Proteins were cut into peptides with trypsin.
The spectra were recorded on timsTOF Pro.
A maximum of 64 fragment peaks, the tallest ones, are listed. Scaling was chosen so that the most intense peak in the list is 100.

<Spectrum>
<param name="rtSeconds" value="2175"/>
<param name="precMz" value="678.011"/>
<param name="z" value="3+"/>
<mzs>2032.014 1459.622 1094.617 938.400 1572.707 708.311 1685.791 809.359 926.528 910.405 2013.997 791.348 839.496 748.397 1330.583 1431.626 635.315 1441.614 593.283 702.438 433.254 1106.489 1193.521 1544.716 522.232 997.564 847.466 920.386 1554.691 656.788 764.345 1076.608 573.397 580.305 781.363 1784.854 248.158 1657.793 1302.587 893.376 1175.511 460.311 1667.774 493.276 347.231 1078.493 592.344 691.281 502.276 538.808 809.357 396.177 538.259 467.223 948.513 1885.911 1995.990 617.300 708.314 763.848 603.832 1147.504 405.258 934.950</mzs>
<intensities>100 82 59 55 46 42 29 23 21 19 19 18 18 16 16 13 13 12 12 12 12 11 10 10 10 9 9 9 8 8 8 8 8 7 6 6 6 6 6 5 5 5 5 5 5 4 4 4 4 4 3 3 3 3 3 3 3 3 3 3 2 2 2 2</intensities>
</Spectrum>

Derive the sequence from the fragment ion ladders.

For the precursor at m/z 678.011 in charge state 3+, the neutral mass is 2031.011 Da.

Take water plus a proton (19.018) as the start and read the y series from the C-terminus:
y2 248.158: +229.140 = a gap (could be K + T, in either order)
y3 347.231: +99.073 = V
y4 460.311: +113.080 = L/I
y5 573.397: +113.086 = L/I
y6 702.438: +129.041 = E
y7 839.496: +137.058 = H
y8 926.528: +87.032 = S
y9 997.564: +71.036 = A
y10 1094.617: +97.053 = P
Last y ion to MH+: 937.40 = a gap of unknown composition

The b ions, taken from the N-terminus, build up from a proton (1.007):
b ion 433.254: +432.247 = a gap of unknown composition
b ion 593.283: +160.029 = C(+57.02)
b ion 708.314: +115.031 = D
b ion 809.359: +101.045 = T
b ion 938.400: +129.041 = E
b ion 1106.489: +168.089 = a gap (could be A + P, in either order)
b ion 1193.521: +87.032 = S
b ion 1330.583: +137.062 = H
b ion 1459.622: +129.039 = E
b ion 1572.707: +113.085 = L/I
b ion 1685.791: +113.084 = L/I
b ion 1784.854: +99.063 = V
b ion 1885.911: +101.057 = T
Taking water and the last b ion from MH+ leaves 128.10 = K

Result: <432.247>C[+57.0215]DTEPASHELLVTK, incomplete where a mass is shown. L is written for L/I.

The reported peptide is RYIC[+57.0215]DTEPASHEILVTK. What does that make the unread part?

RYI accounts for the 432.247 gap (calc. 432.249).
Total: 2031.010 Da calculated, 2031.011 Da from the precursor.

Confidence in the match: secure, 99%
Fragment ions:
248.158,y2
347.231,y3
396.177,b6-18^2
405.258,a3
433.254,b3
460.311,y4
467.223,internal SHEI
493.276,internal HEIL
522.232,internal PASHE
538.808,y10-18^2
573.397,y5
593.283,b4
635.315,internal PASHEI
656.788,b11-18^2
691.281,b5-17
702.438,y6
708.314,b5
781.363,a6
791.348,b6-18
809.359,b6
839.496,y7
910.405,a7
920.386,b7-18
926.528,y8
934.950,b16-17^2
938.400,b7
997.564,y9
1076.608,y10-18
1078.493,a9
1094.617,y10
1106.489,b9
1175.511,b10-18
1193.521,b10
1302.587,a11
1330.583,b11
1431.626,a12
1441.614,b12-18
1459.622,b12
1544.716,a13
1554.691,b13-18
1572.707,b13
1657.793,a14
1667.774,b14-18
1685.791,b14
1784.854,b15
1885.911,b16
2032.014,precursor